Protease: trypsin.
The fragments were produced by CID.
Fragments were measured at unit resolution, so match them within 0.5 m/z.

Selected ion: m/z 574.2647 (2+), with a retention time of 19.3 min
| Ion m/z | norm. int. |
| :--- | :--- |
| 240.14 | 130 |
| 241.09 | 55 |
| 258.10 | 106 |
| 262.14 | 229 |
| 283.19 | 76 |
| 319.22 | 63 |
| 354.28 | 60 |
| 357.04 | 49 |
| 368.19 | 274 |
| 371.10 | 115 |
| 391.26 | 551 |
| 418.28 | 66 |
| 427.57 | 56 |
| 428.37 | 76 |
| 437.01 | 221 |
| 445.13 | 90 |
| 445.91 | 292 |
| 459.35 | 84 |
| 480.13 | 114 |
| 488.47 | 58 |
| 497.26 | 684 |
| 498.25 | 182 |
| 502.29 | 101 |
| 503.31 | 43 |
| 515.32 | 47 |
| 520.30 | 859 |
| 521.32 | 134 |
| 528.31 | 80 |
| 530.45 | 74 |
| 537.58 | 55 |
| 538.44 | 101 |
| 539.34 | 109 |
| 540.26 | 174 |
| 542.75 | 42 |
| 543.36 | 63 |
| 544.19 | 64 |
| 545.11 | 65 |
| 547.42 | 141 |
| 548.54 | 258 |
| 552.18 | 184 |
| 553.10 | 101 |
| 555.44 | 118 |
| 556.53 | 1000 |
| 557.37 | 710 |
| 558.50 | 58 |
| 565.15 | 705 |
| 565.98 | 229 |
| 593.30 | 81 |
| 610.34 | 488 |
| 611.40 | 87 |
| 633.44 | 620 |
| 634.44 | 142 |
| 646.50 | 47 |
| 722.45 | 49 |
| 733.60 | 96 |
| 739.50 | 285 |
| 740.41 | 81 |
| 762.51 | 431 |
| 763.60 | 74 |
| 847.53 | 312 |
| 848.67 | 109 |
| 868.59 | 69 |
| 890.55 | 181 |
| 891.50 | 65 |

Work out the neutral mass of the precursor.
1146.515 Da, the result of (m/z minus 1.00728) times 2.

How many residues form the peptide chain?
The peptide has 9 residues.

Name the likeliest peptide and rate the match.
EQQELEESR
How sure: 0.99
Not ruled out: none in contention

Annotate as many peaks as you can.
262.14 y2 +SR, 391.26 y3 +E, 520.30 y4 +E, 633.44 y5 +L, 762.51 y6 +E, 890.55 y7 +Q, 445.91 y7^2, 258.10 b2 +EQ, 515.32 b4 +QE, 502.29 y4-H2O, 240.14 b2-H2O, 368.19 b3-H2O, 497.26 b4-H2O, 610.34 b5-H2O, 739.50 b6-H2O, 868.59 b7-H2O, 565.15 prec-H2O^2, 521.32 y4 isotope, 611.40 b5-H2O isotope, 634.44 y5 isotope, 763.60 y6 isotope, 891.50 y7 isotope

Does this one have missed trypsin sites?
Zero missed sites.

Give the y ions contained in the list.
y2, y3, y4, y5, y6 and y7.

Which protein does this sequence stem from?
Phosphate:Na+ symporter (SAMN02745229_03229, A0A1M6BVN1, Butyrivibrio fibrisolvens), residues 332 to 340.

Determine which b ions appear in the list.
b2 and b4.